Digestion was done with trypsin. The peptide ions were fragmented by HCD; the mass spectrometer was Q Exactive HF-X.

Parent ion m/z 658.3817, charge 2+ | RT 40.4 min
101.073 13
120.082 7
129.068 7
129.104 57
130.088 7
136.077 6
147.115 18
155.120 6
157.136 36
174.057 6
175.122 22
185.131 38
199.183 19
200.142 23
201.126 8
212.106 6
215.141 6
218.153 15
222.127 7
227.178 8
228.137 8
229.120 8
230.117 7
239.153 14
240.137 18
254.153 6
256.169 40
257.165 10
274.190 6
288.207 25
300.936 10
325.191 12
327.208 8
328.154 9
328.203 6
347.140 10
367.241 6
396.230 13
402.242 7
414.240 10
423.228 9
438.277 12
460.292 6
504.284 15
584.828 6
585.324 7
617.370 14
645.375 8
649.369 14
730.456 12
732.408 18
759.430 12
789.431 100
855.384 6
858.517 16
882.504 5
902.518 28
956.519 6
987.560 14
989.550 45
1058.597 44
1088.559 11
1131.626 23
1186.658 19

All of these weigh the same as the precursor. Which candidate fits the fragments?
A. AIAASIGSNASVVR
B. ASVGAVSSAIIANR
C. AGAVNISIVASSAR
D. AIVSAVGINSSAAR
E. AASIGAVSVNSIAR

A - AIAASIGSNASVVR.

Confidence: 0.99
Labelled peaks: 789.43 is y8 | 989.55 is y10 | 256.17 is b3 | 185.13 is b2 | 157.14 is a2 | 902.52 is y9 | 1131.63 is y12 | 175.12 is y1 | 732.41 is y7 | 649.37 is precursor-H2O++ | 396.23 is b5-H2O | 414.24 is b5 | 257.17 is y2-NH3 | 645.38 is y6 | 327.21 is b4 | 201.13 is internal SI | 230.12 is internal AAS | 212.11 is internal AAS-H2O | 274.19 is y2 | 460.29 is y4